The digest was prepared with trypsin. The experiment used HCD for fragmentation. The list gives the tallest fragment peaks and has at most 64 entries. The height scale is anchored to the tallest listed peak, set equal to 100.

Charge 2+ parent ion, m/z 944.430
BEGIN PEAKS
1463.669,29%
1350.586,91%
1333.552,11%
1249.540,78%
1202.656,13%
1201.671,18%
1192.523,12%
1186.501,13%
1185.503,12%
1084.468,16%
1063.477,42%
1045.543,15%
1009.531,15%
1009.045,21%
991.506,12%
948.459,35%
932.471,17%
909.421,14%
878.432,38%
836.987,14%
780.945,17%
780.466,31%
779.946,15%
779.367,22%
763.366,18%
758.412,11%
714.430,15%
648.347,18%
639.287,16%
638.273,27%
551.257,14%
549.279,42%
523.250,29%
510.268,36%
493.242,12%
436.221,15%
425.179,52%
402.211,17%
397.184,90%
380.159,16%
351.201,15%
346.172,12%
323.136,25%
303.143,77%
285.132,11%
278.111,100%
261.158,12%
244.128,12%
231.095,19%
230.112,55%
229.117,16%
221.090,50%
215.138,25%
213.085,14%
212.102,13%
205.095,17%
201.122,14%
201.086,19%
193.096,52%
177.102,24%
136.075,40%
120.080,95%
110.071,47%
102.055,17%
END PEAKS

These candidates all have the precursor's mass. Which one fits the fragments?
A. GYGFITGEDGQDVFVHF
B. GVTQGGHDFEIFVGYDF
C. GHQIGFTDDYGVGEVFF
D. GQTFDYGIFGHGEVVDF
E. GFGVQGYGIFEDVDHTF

A; GYGFITGEDGQDVFVHF.

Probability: 0.99
Fragment assignments: 102.055: imm E; 110.071: imm H; 120.080: imm F; 136.075: imm Y; 177.102: int(GF-CO); 193.096: a2; 205.095: int(GF); 215.138: int(IT); 221.090: b2; 261.158: int(FI); 278.111: b3; 285.132: y2-H2O; 303.143: y2; 397.184: a4; 402.211: y3; 425.179: b4; 549.279: y4; 648.347: y5; 763.366: y6; 948.459: y8; 1063.477: y9; 1192.523: y10; 1249.540: y11; 1333.552: y12-NH3; 1350.586: y12; 1463.669: y13